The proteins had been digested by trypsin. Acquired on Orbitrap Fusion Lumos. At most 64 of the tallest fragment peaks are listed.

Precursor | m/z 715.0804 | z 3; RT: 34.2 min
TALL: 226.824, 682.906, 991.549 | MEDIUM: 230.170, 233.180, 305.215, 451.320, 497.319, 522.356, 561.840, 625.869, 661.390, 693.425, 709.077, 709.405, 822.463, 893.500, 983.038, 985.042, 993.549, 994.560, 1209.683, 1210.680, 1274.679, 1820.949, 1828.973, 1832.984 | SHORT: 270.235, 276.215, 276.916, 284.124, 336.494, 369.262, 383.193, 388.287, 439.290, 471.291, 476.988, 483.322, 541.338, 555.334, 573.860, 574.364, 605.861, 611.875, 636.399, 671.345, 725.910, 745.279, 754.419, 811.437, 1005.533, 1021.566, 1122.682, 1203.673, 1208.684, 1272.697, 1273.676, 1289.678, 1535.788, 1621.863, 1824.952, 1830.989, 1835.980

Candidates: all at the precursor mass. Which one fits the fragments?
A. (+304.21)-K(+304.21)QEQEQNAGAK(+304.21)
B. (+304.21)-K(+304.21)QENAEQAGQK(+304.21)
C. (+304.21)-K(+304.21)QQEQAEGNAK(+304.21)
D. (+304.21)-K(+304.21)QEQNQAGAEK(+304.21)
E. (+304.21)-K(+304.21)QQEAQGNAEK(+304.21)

C, sequence (+304.21)-K(+304.21)QQEQAEGNAK(+304.21).

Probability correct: 0.99
Fragment annotation: 451.320 -> y1 +K(+304.21) | 522.356 -> y2 +A | 636.399 -> y3 +N | 693.425 -> y4 +G | 822.463 -> y5 +E | 893.500 -> y6 +A | 1021.566 -> y7 +Q | 369.262 -> b1++ +(+304.21)-K(+304.21) | 497.319 -> b3++ +QQ | 1122.682 -> b4 +E | 561.840 -> b4++ | 625.869 -> b5++ +Q | 661.390 -> b6++ +A | 725.910 -> b7++ +E | 754.419 -> b8++ +G | 1621.863 -> b9 +N | 811.437 -> b9++ | 709.077 -> p-H2O+++ | 709.405 -> p-NH3+++ | 305.215 -> whole tag